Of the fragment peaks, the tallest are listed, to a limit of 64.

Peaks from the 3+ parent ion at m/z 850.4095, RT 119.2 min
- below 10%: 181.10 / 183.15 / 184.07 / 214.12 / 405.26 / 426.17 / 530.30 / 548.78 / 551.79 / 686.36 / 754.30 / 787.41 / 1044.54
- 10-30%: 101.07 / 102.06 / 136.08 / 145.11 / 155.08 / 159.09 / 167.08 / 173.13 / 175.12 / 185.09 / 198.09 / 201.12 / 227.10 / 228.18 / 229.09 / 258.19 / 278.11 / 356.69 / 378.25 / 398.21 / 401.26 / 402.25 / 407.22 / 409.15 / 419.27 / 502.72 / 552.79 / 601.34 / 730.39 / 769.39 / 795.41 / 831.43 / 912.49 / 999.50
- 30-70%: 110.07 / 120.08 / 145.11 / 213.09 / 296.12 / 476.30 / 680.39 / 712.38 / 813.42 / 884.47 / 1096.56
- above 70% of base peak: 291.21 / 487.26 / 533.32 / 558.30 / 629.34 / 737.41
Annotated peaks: y1 291.21 | y2 419.27 | y3 476.30 | y4 533.32 | y5 680.39 | y6 737.41 | y7 884.47 | y8 999.50 | y9 1096.56 | y9^2 548.78 | b1 258.19 | b4 487.26 | b5 558.30 | b6 629.34 | b7 730.39 | b8 831.43 | b10 1044.54 | y2-H2O 401.26 | y2-NH3 402.25 | b7-H2O 712.38 | b8-H2O 813.42 | b9-H2O 912.49 | a5 530.30 | a6 601.34 | int(TV-CO) 173.13 | int(PD-CO) 185.09 | int(TV) 201.12 | int(PD) 213.09 | int(VN) 214.12 | int(NN) 229.09 | imm Q 101.07 | imm F 120.08 | intact tag 145.11
Best hit: (+144.10)-IGGDAATTVNNNT(+79.97)PDFGFGGQK(+144.10) (80%) or (+144.10)-IGGDAATT(+79.97)VNNNTPDFGFGGQK(+144.10) (5%)
Protein: Far upstream element-binding protein 2 (Khsrp, Q3U0V1)
Position in protein: 89-110
Taxon: Mus musculus

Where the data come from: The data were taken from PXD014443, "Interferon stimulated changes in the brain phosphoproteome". The biological material was derived from Mus musculus. The sample: material: primary astrocytes; extract: singly phosphorylated peptides; fraction: 2. The protease here was trypsin. Measurements were performed with Q Exactive as the instrument.